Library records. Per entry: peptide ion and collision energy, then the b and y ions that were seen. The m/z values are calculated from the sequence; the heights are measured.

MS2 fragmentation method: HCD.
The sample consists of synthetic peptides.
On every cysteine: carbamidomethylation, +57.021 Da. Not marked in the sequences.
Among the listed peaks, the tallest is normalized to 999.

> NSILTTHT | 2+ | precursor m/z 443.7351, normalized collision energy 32
120.066 / 70 y(1)
202.082 / 529 b(2)
257.124 / 739 y(2)
286.656 / 40 y(5) 2+
315.166 / 270 b(3)
358.172 / 360 y(3)
459.220 / 609 y(4)
572.304 / 999 y(5)
685.388 / 270 y(6)
772.420 / 80 y(7)

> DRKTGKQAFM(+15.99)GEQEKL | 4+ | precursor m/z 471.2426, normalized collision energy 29
132.102 / 416 y(1)
259.153 / 83 y(4) 2+
260.197 / 500 y(2)
343.701 / 42 b(6) 2+
344.858 / 208 b(9) 3+
389.239 / 333 y(3)
393.869 / 208 b(10) 3+
400.230 / 125 b(3)
412.877 / 125 b(11) 3+
425.702 / 83 y(7) 2+
443.249 / 208 b(8) 2+
455.891 / 583 b(12) 3+
498.577 / 166 b(13) 3+
501.278 / 166 b(4)
516.783 / 833 b(9) 2+
517.298 / 999 y(4)
541.591 / 83 b(14) 3+
558.299 / 291 b(5)
584.290 / 125 b(15) 3+
590.301 / 500 b(10) 2+
618.811 / 500 b(11) 2+
646.341 / 166 y(5)
683.333 / 291 b(12) 2+
703.362 / 749 y(6)
747.362 / 208 b(13) 2+
811.883 / 166 b(14) 2+
850.398 / 83 y(7)

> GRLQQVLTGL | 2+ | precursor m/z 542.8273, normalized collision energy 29
132.102 / 200 y(1)
189.123 / 450 y(2)
214.130 / 10 b(2)
290.171 / 420 y(3)
292.169 / 70 b(5) 2+
327.214 / 10 b(3)
341.703 / 160 b(6) 2+
398.245 / 70 b(7) 2+
403.255 / 70 y(4)
448.769 / 200 b(8) 2+
455.272 / 90 b(4)
477.280 / 40 b(9) 2+
502.324 / 10 y(5)
583.331 / 230 b(5)
682.399 / 579 b(6)
795.484 / 999 b(7)
896.531 / 480 b(8)
953.553 / 230 b(9)